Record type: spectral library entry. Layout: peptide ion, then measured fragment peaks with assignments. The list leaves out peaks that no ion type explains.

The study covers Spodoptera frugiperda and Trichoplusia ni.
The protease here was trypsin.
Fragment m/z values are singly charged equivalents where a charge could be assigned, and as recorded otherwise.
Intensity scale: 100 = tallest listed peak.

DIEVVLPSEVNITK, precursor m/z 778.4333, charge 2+
mz 147.112, I 1, ion y1+
mz 171.149, I 1, ion int VV-CO
mz 199.144, I 2, ion int VV
mz 201.124, I 39, ion a2+
mz 229.118, I 37, ion b2+
mz 243.134, I 2, ion int IE
mz 248.161, I 4, ion y2+
mz 310.177, I 2, ion int EVV-H2O
mz 314.134, I 6, ion int PSE
mz 328.187, I 7, ion int EVV
mz 330.167, I 1, ion a3+
mz 342.202, I 2, ion int IEV
mz 343.163, I 1, ion int EVN
mz 358.161, I 71, ion b3+
mz 413.206, I 7, ion int PSEV
mz 429.237, I 4, ion a4+
mz 441.271, I 1, ion int IEVV
mz 457.230, I 49, ion b4+
mz 475.287, I 9, ion y4+
mz 527.248, I 8, ion int PSEVN
mz 556.299, I 15, ion b5+
mz 574.357, I 5, ion y5+
mz 640.333, I 17, ion int PSEVNI
mz 703.398, I 1, ion y6+
mz 790.428, I 4, ion y7+
mz 869.480, I 3, ion y8-H2O+
mz 887.485, I 100, ion y8+
mz 982.552, I 1, ion y9-H2O+
mz 1000.567, I 45, ion y9+
mz 1099.637, I 36, ion y10+
mz 1198.707, I 5, ion y11+
mz 1327.736, I 1, ion y12+
Estimated probability: 0.99

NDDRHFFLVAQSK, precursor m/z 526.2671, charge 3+
mz 120.081, I 55, ion imm. F
mz 129.102, I 11, ion y1-H2O+
mz 130.087, I 6, ion y1-NH3+
mz 147.113, I 11, ion y1+
mz 171.113, I 1, ion int VA
mz 173.093, I 9, ion y3-NH3++
mz 185.164, I 3, ion int LV-CO
mz 200.102, I 3, ion int AQ
mz 202.081, I 1, ion a2+
mz 213.159, I 4, ion int LV
mz 216.098, I 3, ion int QS
mz 216.134, I 5, ion y2-H2O+
mz 230.077, I 3, ion b2+
mz 233.164, I 4, ion int FL-CO
mz 234.145, I 22, ion y2+
mz 261.159, I 3, ion int FL
mz 267.149, I 8, ion int FF-CO
mz 284.197, I 1, ion int LVA
mz 287.133, I 4, ion int AQS
mz 295.143, I 4, ion int FF
mz 299.172, I 1, ion int VAQ
mz 311.121, I 1, ion b5-NH3++
mz 344.194, I 5, ion y3-H2O+
mz 345.177, I 9, ion y3-NH3+
mz 360.229, I 3, ion int FLV
mz 362.203, I 10, ion y3+
mz 412.256, I 1, ion int LVAQ
mz 415.230, I 2, ion y4-H2O+
mz 433.241, I 45, ion y4+
mz 501.203, I 13, ion b4+
mz 514.734, I 4, ion b8-NH3++
mz 520.264, I 3, ion p-H2O+++
mz 532.310, I 54, ion y5+
mz 556.264, I 4, ion int DRHF
mz 610.269, I 23, ion a5+
mz 621.234, I 12, ion b5-NH3+
mz 627.385, I 2, ion y6-H2O+
mz 638.265, I 100, ion b5+
mz 645.394, I 58, ion y6+
mz 665.855, I 1, ion y11-NH3++
mz 672.330, I 1, ion b11++
mz 674.362, I 11, ion y11++
mz 757.338, I 31, ion a6+
mz 768.312, I 10, ion b6-NH3+
mz 785.333, I 76, ion b6+
mz 792.464, I 41, ion y7+
mz 904.406, I 36, ion a7+
mz 915.374, I 12, ion b7-NH3+
mz 932.402, I 76, ion b7+
mz 939.524, I 4, ion y8+
mz 1017.488, I 11, ion a8+
mz 1045.487, I 60, ion b8+
mz 1144.553, I 17, ion b9+
mz 1215.593, I 13, ion b10+
mz 1347.717, I 2, ion y11+
mz 1462.745, I 15, ion y12+
mz 1576.788, I 65, ion p+
Estimated probability: 0.99

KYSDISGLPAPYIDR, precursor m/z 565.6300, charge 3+
mz 136.076, I 2, ion imm. Y
mz 141.102, I 9, ion int PA-CO
mz 169.097, I 9, ion int PA
mz 175.118, I 10, ion y1+
mz 261.125, I 3, ion int PY
mz 403.232, I 3, ion y3+
mz 494.227, I 3, ion b4+
mz 663.346, I 100, ion y5+
mz 734.384, I 12, ion y6+
mz 751.361, I 36, ion b7+
mz 831.439, I 72, ion y7+
mz 836.450, I 5, ion a8+
mz 864.447, I 32, ion b8+
Estimated probability: 0.99

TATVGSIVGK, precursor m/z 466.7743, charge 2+
mz 129.103, I 11, ion y1-H2O+
mz 130.087, I 8, ion y1-NH3+
mz 145.062, I 2, ion int GS
mz 145.097, I 75, ion a2+
mz 147.113, I 16, ion y1+
mz 173.092, I 51, ion b2+
mz 173.129, I 25, ion int TV-CO
mz 183.113, I 6, ion int TV-H2O
mz 186.124, I 4, ion y2-H2O+
mz 187.108, I 6, ion y2-NH3+
mz 201.124, I 9, ion int TV
mz 204.134, I 22, ion y2+
mz 240.135, I 8, ion int TVG-H2O
mz 256.130, I 19, ion b3-H2O+
mz 258.146, I 8, ion int TVG
mz 274.140, I 12, ion b3+
mz 303.203, I 28, ion y3+
mz 345.177, I 3, ion int TVGS
mz 355.202, I 5, ion b4-H2O+
mz 371.727, I 3, ion y8-H2O++
mz 416.291, I 4, ion y4+
mz 457.771, I 7, ion p-H2O++
mz 458.264, I 10, ion p-NH3++
mz 503.320, I 8, ion y5+
mz 542.328, I 2, ion y6-H2O+
mz 560.341, I 100, ion y6+
mz 612.335, I 2, ion b7-H2O+
mz 659.410, I 43, ion y7+
mz 742.449, I 4, ion y8-H2O+
mz 760.458, I 83, ion y8+
mz 813.484, I 13, ion y9-H2O+
Estimated probability: 0.99